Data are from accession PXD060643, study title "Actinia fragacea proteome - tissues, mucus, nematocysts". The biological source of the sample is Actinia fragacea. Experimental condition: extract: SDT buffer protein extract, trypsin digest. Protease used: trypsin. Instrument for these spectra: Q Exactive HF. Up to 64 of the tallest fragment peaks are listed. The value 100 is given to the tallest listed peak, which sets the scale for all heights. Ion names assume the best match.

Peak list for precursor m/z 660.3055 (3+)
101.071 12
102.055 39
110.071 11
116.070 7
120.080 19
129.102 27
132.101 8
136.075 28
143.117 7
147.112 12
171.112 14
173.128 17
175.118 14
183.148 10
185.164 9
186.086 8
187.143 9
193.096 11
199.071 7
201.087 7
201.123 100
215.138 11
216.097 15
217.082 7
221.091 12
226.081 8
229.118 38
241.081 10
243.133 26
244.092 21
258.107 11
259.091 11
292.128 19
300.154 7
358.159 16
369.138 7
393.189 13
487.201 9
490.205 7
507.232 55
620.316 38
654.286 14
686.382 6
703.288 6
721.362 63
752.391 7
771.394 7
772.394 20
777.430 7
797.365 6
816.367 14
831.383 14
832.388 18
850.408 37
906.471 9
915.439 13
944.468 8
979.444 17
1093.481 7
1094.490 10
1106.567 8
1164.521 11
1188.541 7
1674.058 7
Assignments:
101.071	Imm-Q
102.055	Imm-E
175.118	y_1
186.086	int(AN)
187.143	int(TI-28)
201.123	a_2
215.138	int(TI)
216.097	int(QS)
226.081	int(NE-18)
229.118	b_2
241.081	int(EE-18)
243.133	int(LE)
244.092	int(NE)
258.107	int(EQ)
259.091	int(EE)
358.159	b_3
393.189	y_3
487.201	b_4
490.205	y_4-17
507.232	y_4
620.316	y_5
721.362	y_6
797.365	b_7-18
832.388	y_7-18
850.408	y_7
979.444	y_8
1093.481	y_9
1164.521	y_10
Proposed sequence: DLEEQSLANEETINSMR (prob. 99%)
Modifications: none; Monoisotopic mass: 1977.8949 Da; Precursor mass error: -0.1 ppm; Share of listed intensity explained: 61%; Cleavages seen: 12 of 16; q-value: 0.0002; Source protein: Myosin heavy chain, striated muscle-like isoform X1 (LOC116299520, A0A6P8IE54); Protein positions: 1167-1183; Order not shown by the fragments: D1-L2, Q5-L7, S15-M16